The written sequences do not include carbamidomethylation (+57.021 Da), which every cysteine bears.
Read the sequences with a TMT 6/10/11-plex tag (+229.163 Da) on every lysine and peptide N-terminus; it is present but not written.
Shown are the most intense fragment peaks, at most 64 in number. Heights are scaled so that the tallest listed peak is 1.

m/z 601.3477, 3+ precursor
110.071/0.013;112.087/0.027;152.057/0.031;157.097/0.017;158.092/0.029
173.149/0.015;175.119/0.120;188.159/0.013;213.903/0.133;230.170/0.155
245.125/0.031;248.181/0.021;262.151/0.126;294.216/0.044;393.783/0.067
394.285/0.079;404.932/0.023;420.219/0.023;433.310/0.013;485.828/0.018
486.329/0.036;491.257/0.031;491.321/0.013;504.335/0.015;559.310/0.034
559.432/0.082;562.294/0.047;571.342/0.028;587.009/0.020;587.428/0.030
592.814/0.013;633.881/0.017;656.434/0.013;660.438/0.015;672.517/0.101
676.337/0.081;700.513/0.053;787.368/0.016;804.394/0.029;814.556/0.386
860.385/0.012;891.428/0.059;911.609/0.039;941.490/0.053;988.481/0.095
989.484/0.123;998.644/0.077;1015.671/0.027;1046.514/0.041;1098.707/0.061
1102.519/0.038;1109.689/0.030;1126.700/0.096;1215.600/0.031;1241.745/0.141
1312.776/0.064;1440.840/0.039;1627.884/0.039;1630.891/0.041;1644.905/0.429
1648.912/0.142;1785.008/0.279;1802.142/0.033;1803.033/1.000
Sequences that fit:
1. KLNPSQNAAGTSR	99%
Theoretical neutral mass: 1801.0212 Da
Mass error: +0.0 ppm
Interpreted peaks: 112.087 (Imm-R-NH3); 158.092 (y(1)-NH3); 175.119 (y(1)); 230.170 (intact tag); 245.125 (y(2)-NH3); 262.151 (y(2)); 294.216 (b(1) 2+); 420.219 (y(4)); 491.257 (y(5)); 559.432 (a(1)); 562.294 (y(6)); 587.428 (b(1)); 672.517 (a(2)); 676.337 (y(7)); 700.513 (b(2)); 787.368 (y(8)-NH3); 804.394 (y(8)); 814.556 (b(3)); 891.428 (y(9)); 911.609 (b(4)); 988.481 (y(10)); 998.644 (b(5)); 1098.707 (a(6)); 1102.519 (y(11)); 1126.700 (b(6)); 1215.600 (y(12))

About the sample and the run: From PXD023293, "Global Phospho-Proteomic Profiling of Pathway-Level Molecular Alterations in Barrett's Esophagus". The sample under study is from Homo sapiens. Biopsies lysed in 8 M urea, homogenized, reduced/alkylated, trypsin digested, TMT-11plex labelled and pooled; offline reverse-phase fractionation (discovery cohort); TiO2 phosphopeptide enrichment; Easy nLC 1200 nanoflow LC on Q Exactive HF-X, HCD; MaxQuant search. Experimental condition: material: esophageal biopsy; multiplexed: Barrett's esophagus, paired adjacent normal and non-Barrett's control biopsies. The peptides result from digestion with trypsin. Instrument | Q Exactive HF-X. Where isotope peaks gave a fragment's charge, it was converted to its singly charged m/z.